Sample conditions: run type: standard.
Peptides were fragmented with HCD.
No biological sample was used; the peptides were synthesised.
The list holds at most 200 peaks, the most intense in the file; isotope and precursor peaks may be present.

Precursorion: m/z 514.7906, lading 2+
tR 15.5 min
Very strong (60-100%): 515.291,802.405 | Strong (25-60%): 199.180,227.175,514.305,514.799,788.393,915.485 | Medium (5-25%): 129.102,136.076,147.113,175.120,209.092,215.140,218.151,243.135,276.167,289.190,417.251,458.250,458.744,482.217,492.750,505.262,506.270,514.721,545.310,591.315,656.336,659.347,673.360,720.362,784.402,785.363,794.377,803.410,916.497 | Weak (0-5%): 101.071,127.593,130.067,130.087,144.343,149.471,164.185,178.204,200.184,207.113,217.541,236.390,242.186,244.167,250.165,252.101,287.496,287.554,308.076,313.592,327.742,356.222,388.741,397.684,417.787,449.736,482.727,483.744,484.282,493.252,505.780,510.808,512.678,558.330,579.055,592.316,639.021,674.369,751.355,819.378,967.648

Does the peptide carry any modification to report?
None.

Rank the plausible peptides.
  ILEQQQAAK (prob. 0.99)

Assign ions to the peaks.
* 101.071 = Imm-Q
* 129.102 = y1-H2O
* 130.087 = y1-NH3
* 147.113 = y1
* 199.180 = a2
* 200.184 = a2+i
* 215.140 = int LE-CO
* 218.151 = y2
* 227.175 = b2
* 243.135 = int LE
* 289.190 = y3
* 356.222 = b3
* 417.251 = y4
* 449.736 = y8-NH3²⁺
* 458.250 = y8²⁺
* 484.282 = b4
* 505.780 = precursor-H2O²⁺
* 506.270 = precursor-NH3²⁺
* 545.310 = y5
* 656.336 = y6-NH3
* 673.360 = y6
* 674.369 = y6+i
* 784.402 = y7-H2O
* 785.363 = y7-NH3
* 802.405 = y7
* 803.410 = y7+i
* 915.485 = y8

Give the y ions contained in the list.
y1, y2, y3, y4, y5, y6, y7 and y8.

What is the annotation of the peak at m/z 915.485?
Identity of m/z 915.485: y8 - the last 8 residues (LEQQQAAK), charge 1+.

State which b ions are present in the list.
b2, b3 and b4.

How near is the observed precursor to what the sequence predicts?
m/z (calc) = 514.7904; error = +0.4 ppm.